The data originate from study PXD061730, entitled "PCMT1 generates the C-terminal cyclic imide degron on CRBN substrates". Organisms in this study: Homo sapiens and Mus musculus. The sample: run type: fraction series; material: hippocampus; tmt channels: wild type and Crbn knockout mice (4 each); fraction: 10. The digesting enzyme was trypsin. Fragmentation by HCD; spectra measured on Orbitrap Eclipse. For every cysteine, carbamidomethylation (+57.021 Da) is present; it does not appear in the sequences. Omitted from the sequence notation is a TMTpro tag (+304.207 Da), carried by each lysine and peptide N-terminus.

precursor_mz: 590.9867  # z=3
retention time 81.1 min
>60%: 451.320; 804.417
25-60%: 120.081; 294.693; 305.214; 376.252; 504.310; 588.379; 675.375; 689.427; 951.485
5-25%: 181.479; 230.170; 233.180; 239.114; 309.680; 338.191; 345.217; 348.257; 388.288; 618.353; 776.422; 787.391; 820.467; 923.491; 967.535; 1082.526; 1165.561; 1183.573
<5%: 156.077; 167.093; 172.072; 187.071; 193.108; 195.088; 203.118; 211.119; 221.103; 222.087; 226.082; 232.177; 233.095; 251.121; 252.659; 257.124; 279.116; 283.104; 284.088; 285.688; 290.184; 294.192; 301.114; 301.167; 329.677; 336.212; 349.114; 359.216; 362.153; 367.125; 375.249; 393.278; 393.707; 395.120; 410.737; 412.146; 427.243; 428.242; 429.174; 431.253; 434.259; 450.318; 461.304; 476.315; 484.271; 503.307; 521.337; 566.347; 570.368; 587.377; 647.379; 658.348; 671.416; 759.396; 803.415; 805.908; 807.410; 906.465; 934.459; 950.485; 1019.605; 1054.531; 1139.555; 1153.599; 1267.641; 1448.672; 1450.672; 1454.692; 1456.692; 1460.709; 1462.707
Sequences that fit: {"AQNGEFMTHK": "99%"}
Calculated monoisotopic mass: 1769.9380 Da | Precursor error: +0.2 ppm | Intensity explained: 78% | Cleavages seen: 9 of 9 | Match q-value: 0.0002
Assigned peaks:
immonium F	120.081
internal NG	172.072
internal GE	187.071
internal TH-CO	211.119
internal TH-H2O	221.103
internal MT	233.095
internal TH	239.114
internal FM-CO	251.121
internal FM	279.116
internal NGE-H2O	283.104
y2^2	294.693
internal NGE	301.114
cleaved tag	305.214
y3-H2O^2	336.212
y3^2	345.217
a1	348.257
b1	376.252
y4^2	410.737
internal QNGE	429.174
y1	451.320
a2	476.315
y5^2	484.271
b2	504.310
y2-H2O	570.368
y2	588.379
b3	618.353
a4	647.379
b4-NH3	658.348
y3-H2O	671.416
b4	675.375
y3	689.427
a5	776.422
b5-NH3	787.391
b5	804.417
y4	820.467
a6	923.491
b6-NH3	934.459
b6	951.485
y5	967.535
a7	1054.531
b7	1082.526
y7	1153.599
b8-H2O	1165.561
b8	1183.573
y8	1267.641